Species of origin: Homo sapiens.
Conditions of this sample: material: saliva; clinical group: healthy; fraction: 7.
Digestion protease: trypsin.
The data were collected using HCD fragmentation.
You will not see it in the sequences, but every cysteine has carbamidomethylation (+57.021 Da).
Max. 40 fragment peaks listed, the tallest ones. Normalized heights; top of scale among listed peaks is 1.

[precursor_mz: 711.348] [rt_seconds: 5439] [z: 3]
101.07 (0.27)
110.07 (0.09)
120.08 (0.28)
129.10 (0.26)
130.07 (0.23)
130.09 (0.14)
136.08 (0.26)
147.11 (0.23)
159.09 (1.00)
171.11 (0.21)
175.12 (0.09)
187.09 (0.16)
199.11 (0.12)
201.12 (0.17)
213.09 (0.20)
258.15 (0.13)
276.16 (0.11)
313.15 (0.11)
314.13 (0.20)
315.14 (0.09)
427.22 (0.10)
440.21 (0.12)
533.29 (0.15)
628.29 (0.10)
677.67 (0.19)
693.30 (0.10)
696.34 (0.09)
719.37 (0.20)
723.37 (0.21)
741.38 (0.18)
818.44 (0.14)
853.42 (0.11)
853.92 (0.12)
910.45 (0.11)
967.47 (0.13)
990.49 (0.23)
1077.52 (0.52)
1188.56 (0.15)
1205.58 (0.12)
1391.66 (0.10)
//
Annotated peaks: 147.11 y1; 276.16 y2; 533.29 y4; 719.37 y5; 818.44 y6; 990.49 y8; 1077.52 y9; 1205.58 y10; 1391.66 y11; 696.34 y11^2+; 853.42 y14^2+; 967.47 y16^2+; 677.67 y17^3+; 199.11 b2; 314.13 b3; 427.22 b4; 628.29 b6; 741.38 b7; 129.10 y1-H2O; 130.09 y1-NH3; 258.15 y2-H2O; 1188.56 y10-NH3; 723.37 b7-H2O; 171.11 a2; 201.12 internal SL; 213.09 internal PD; 315.14 internal WQ; 440.21 internal PDIN; 101.07 imm(Q); 159.09 imm(W); 853.92 y14^2+ isotope
Assignment: TPDINSLWQSGDVWKEEK - 99%
Modifications: none; Molecular formula: C95H142N24O32; Bond coverage: 14 of 17; Measured neutral mass: 2131.022 Da